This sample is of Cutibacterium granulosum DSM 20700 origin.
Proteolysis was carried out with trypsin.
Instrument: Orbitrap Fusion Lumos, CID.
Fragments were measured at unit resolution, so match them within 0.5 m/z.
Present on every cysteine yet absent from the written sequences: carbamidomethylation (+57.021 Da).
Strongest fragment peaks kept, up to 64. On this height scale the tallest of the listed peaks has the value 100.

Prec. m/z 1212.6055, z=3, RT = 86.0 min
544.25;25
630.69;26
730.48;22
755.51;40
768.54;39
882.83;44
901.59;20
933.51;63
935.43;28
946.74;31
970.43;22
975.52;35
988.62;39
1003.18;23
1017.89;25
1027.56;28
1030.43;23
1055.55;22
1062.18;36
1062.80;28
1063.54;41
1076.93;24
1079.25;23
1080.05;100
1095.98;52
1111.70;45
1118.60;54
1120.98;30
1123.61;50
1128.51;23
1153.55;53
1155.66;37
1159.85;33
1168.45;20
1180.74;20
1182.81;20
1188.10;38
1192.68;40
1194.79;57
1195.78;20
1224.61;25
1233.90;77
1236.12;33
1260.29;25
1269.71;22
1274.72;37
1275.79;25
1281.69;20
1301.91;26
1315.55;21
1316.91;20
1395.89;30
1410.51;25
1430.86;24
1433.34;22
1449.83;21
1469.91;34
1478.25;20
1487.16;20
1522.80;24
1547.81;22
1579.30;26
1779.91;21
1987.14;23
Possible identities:
* KLAEVTGYEIEPADDLIESSSDNGAYITVHSAIK (prob. 60%)
Observed mass: 3634.795 Da
Matched peaks:
y7: 755.51
y25^3+: 882.83
y18^2+: 946.74
y19^2+: 1003.18
y22^2+: 1153.55
y11: 1159.85
b11: 1233.90
b18: 1987.14